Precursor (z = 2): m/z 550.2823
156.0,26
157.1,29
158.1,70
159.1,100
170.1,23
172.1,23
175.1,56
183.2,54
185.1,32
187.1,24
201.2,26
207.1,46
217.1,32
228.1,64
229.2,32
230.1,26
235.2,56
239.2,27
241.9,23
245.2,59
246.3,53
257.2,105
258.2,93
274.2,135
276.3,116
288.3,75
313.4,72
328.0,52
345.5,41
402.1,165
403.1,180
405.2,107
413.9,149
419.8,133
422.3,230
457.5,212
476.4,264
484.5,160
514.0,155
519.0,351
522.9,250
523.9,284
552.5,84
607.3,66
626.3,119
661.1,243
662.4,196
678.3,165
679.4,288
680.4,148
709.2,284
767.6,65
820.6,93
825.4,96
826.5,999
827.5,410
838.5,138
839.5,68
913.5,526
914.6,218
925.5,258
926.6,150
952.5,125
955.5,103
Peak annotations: 422.3 = y3 | 276.3 = y4^2+ | 679.4 = y5 | 826.5 = y6 | 413.9 = y6^2+ | 913.5 = y7 | 457.5 = y7^2+ | 274.2 = b2 | 678.3 = b5 | 825.4 = b6 | 257.2 = y2-H2O | 405.2 = y3-NH3 | 662.4 = y5-NH3 | 403.1 = b3-H2O | 925.5 = a7 | 680.4 = y5 13C | 827.5 = y6 13C | 914.6 = y7 13C
Putative peptide: WSFQEFKK - 99%
PTMs: none
Formula: C54H74N12O13
Theoretical neutral mass: 1098.5498 Da
Precursor mass error: +0.2 ppm
Intensity explained: 50%
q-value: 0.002
Protein match: Centrosomal protein of 72 kDa (Cep72, Q9D3R3)
Organism: Mus musculus
Neutral mass: 1098.550 Da
Residues whose order the peaks leave open: none

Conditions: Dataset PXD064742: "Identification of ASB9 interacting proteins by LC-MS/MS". The sample was obtained from Mus musculus. Conditions of this sample: material: testis lysate; treatment: immunoprecipitation with anti-ASB9 antibody; extract: ASB9 immunoprecipitate, in-gel digest. The peptides result from digestion with trypsin. The instrument used was LTQ Orbitrap Velos. Fragments were measured at unit resolution, so match them within 0.5 m/z.